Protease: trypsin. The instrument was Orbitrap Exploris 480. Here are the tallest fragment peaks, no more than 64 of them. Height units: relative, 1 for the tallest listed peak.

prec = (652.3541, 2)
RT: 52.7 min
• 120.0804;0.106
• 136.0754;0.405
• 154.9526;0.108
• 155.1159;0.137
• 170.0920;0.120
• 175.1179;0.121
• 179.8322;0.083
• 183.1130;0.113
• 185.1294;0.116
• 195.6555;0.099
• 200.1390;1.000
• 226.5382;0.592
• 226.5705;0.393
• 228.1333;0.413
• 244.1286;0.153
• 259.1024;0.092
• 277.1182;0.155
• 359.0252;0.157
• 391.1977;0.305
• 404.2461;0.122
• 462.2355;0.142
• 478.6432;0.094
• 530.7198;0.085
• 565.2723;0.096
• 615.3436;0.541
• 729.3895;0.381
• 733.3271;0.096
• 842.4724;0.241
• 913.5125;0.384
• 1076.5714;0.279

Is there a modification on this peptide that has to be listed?
No modifications to list.

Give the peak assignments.
404.25 [y4], 615.34 [y6 +PN], 729.39 [y7 +N], 842.47 [y8 +I], 913.51 [y9 +A], 1076.57 [y10 +Y], 228.13 [b2 +NL], 391.20 [b3 +Y], 462.24 [b4 +A], 200.14 [a2], 185.13 [int. AI], 259.10 [int. NGS], 136.08 [Y immonium]

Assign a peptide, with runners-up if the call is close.
NLYAINPNGSLK (confident, 99%)

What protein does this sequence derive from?
WD40-like repeat protein (Ferpe_0712, H9UBE2), residues 354 to 365.

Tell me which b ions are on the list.
b2, b3 and b4.